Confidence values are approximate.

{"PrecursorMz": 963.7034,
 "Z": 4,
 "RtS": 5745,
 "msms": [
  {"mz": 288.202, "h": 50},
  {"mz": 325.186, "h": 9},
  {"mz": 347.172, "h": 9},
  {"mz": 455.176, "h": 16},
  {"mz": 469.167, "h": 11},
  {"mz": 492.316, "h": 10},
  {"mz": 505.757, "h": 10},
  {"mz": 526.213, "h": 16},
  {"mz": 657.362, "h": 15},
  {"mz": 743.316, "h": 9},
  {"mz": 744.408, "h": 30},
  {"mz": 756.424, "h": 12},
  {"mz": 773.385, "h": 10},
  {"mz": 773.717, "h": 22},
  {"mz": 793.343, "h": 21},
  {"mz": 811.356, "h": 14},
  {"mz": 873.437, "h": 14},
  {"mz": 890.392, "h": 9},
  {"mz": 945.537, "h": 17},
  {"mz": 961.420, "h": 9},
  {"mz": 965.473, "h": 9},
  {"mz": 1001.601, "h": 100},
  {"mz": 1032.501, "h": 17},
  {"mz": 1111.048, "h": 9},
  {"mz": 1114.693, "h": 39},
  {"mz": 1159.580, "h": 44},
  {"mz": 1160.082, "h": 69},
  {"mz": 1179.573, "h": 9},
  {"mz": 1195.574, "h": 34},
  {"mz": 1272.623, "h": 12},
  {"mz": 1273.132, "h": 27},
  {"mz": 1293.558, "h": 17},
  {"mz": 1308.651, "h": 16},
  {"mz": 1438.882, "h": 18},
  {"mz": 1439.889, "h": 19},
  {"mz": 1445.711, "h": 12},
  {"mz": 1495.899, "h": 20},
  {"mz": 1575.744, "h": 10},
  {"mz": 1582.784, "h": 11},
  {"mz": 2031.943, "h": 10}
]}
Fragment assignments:
288.202 y2 +IR
744.408 y6
1032.501 y9 +SSN
1195.574 y10 +Y
1308.651 y11 +I
1445.711 y12 +H
1582.784 y13 +H
1111.048 y19++
1159.580 y20++ +P
773.385 y20+++
1272.623 y22++ +PE
743.316 b7
890.392 b8 +F
961.420 b9 +A
455.176 b4-H2O
526.213 b5-H2O
347.172 internal AQF
773.717 y20+++ M+1
1160.082 y20++ M+1
1273.132 y22++ M+1
Top candidate: EIDDAAQFAMTDPEPPLEELGHHIYSSNPPFDIR 0.90
Modified residues: none | Mass error: +1.6 ppm | Intensity explained: 53% | Protein: Pyruvate dehydrogenase E1 component subunit alpha (JEQ12_017274, A0A836A3Q5) | Protein positions: 343-376 | Species: Ovis aries

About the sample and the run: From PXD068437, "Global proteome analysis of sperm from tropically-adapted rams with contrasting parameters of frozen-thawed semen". Sample origin: Ovis aries. The peptides result from digestion with trypsin. Spectra were acquired on Q Exactive Plus.